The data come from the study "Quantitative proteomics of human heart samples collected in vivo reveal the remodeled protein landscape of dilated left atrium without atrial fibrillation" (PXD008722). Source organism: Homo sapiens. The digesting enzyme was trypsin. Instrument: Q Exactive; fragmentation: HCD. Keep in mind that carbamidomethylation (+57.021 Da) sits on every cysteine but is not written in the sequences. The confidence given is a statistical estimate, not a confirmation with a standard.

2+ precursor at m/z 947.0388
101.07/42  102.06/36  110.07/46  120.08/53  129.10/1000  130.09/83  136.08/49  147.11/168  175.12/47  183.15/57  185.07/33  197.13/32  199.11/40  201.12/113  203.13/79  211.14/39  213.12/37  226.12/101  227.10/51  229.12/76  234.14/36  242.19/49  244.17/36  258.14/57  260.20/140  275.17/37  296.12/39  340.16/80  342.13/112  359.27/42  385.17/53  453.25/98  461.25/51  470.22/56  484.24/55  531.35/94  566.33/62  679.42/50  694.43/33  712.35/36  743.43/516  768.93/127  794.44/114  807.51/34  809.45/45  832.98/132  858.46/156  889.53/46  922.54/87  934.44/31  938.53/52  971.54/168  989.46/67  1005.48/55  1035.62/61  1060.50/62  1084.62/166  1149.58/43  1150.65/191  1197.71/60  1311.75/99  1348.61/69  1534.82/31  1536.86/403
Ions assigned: 147.11 (y1) | 260.20 (y2) | 359.27 (y3) | 531.35 (y5) | 743.43 (y7) | 858.46 (y8) | 971.54 (y9) | 1084.62 (y10) | 1197.71 (y11) | 1311.75 (y12) | 1536.86 (y14) | 768.93 (y14^2) | 832.98 (y15^2) | 889.53 (y16^2) | 229.12 (b2) | 809.45 (b7) | 922.54 (b8) | 1035.62 (b9) | 1150.65 (b10) | 1534.82 (b14) | 129.10 (y1-18) | 130.09 (y1-17) | 242.19 (y2-18) | 201.12 (a2) | 938.53 (parent-17^2) | 226.12 (int. PQ) | 340.16 (int. PQN) | 385.17 (int. PDTA) | 453.25 (int. PQNL) | 484.24 (int. PDTAV) | 566.33 (int. PQNLL) | 679.42 (int. PQNLLL) | 101.07 (imm. Q)
Proposed peptides:
1. DIKPQNLLLDPDTAVLK: confident, 99%
Modified residues: none
Formula: C85H145N21O27
Explained intensity: 75%
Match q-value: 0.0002
Protein match: Glycogen synthase kinase-3 beta (GSK3B, P49841)
Residues: 181-197
Protein's organism: Homo sapiens
Precursor neutral mass: 1892.063 Da
Order not shown by the fragments: P4-Q5, P11-D12, T13-A14